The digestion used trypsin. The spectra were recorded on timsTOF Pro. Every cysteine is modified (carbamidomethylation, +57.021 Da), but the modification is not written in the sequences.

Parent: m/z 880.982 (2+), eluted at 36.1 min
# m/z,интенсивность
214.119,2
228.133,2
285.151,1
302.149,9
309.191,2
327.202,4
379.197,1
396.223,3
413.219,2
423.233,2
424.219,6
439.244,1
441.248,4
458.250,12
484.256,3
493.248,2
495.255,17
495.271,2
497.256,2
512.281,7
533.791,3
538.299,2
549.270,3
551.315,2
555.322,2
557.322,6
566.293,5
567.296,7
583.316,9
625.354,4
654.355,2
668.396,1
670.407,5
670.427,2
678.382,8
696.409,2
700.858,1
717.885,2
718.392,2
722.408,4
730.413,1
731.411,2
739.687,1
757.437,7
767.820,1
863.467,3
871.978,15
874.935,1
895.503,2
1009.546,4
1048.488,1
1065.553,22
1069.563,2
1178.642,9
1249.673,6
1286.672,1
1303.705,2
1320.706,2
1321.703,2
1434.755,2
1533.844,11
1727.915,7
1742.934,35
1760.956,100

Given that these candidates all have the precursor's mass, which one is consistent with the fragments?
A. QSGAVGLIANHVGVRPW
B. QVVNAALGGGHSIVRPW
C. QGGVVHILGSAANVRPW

B, QVVNAALGGGHSIVRPW. Ion matches (b and y): 5 for A, 21 for B and 7 for C.

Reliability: firm
Interpreted peaks: {"int. VN": 214.119, "b2": 228.133, "y2": 302.149, "b3-H2O": 309.191, "b3": 327.202, "b4-H2O": 423.233, "b4-NH3": 424.219, "b4": 441.248, "y3": 458.250, "b5-NH3": 495.255, "b5": 512.281, "a6": 555.322, "y4": 557.322, "b6-NH3": 566.293, "b6": 583.316, "y12²⁺": 625.354, "y5": 670.407, "b7-H2O": 678.382, "b7": 696.409, "y14²⁺": 717.885, "y14²⁺ M+1": 718.392, "b15²⁺": 730.413, "y6": 757.437, "p-H2O²⁺": 871.978, "y10": 1065.553, "y11": 1178.642, "y12": 1249.673, "b14-NH3": 1286.672, "b14": 1303.705, "y13": 1320.706, "y13 M+1": 1321.703, "y14": 1434.755, "y15": 1533.844, "p": 1760.956}